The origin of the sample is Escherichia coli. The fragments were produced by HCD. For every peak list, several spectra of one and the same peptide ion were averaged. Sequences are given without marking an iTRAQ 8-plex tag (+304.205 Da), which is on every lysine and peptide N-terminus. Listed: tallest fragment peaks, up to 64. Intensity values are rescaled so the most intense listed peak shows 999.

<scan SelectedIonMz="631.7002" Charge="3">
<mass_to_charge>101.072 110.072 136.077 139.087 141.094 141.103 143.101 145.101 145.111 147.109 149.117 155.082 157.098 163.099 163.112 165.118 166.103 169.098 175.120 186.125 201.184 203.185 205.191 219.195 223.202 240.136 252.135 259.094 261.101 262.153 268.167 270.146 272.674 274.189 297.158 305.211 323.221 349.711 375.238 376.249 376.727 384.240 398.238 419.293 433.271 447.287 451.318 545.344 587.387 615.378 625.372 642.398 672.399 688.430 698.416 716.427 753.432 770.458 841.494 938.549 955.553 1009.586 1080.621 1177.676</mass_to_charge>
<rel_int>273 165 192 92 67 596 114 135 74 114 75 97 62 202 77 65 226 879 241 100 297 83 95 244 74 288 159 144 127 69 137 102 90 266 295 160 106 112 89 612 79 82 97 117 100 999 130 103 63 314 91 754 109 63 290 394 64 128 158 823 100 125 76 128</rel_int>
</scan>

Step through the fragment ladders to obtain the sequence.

The precursor sits at m/z 631.7002 with charge 3+, so the neutral mass is 1892.079 Da.

The y ladder begins at 19.018 (water plus a proton) and is read from the C-terminus:
y1 175.120: +156.102 = R
y2 262.153: +87.033 = S
y3 375.238: +113.085 = L/I
y5 545.344: +170.106 = a gap (could be A + V, or G + L/I, in either order)
y6 642.398: +97.054 = P
y7 770.458: +128.060 = Q
y8 841.494: +71.036 = A
y9 938.549: +97.055 = P
y10 1009.586: +71.037 = A
y11 1080.621: +71.035 = A
y12 1177.676: +97.055 = P
Step from the last y ion to MH+: 715.41 = a gap (residues unknown)

Series: b; read from: N-terminus; start: a proton (1.007):
b1 376.249: +375.242 = A with the terminal +304.21
b2 447.287: +71.038 = A
b4 615.378: +168.091 = a gap (could be A + P, in either order)
b5 716.427: +101.049 = T
b 955.553: +239.126 = a gap (residues unknown)

Partial sequence: AA<168.091>TPAAPAQP<170.106>LSR. L stands for leucine or isoleucine, which have the same mass.

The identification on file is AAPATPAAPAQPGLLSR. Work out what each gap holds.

PA accounts for the 168.091 gap (calc. 168.090).
GL accounts for the 170.106 gap (calc. 170.106).
Its calculated mass is 1892.079 Da, and the precursor gives 1892.079.

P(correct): 0.99
Fragment ions: 101.072 (imm. Q), 141.103 (int AP-CO), 155.082 (int PG), 169.098 (int AP), 175.120 (y1), 240.136 (int APA), 252.135 (int PAT-H2O), 262.153 (y2), 268.167 (int PGL), 270.146 (int PAT), 297.158 (int PAQ), 305.211 (intact tag), 375.238 (y3), 376.249 (b1), 376.727 (y7-H2O^2), 419.293 (a2), 447.287 (b2), 545.344 (y5), 587.387 (a4), 615.378 (b4), 625.372 (y6-NH3), 642.398 (y6), 688.430 (a5), 698.416 (b5-H2O), 716.427 (b5), 753.432 (y7-NH3), 770.458 (y7), 841.494 (y8), 938.549 (y9), 955.553 (b8), 1009.586 (y10), 1080.621 (y11), 1177.676 (y12)